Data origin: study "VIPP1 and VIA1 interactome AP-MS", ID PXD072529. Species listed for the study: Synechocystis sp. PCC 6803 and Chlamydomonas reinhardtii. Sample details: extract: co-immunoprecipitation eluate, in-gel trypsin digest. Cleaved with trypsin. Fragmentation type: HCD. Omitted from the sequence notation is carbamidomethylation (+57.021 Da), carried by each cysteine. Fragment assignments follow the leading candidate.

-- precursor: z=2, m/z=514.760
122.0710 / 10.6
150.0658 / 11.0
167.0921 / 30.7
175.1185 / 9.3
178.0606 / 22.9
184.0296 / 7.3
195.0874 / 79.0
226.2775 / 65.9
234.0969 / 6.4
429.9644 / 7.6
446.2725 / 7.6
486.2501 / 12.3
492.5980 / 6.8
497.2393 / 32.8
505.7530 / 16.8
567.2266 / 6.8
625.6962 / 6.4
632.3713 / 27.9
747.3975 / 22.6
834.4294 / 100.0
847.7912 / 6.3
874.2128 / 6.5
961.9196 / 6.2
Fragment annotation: 167.0921 a2; 175.1185 y1; 195.0874 b2; 446.2725 y4; 486.2501 y9 2+; 505.7530 parent-H2O 2+; 632.3713 y6; 747.3975 y7; 834.4294 y8
Sequence: GHSDSVTGLR
Confidence: 99%
Alternatives: none in contention
Elemental formula: C41H69N15O16
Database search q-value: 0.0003
From protein: Uncharacterized protein (CHLRE_06g255400v5, A0A2K3DMA3)
Residues whose order the peaks leave open: S5-V6, T7-L9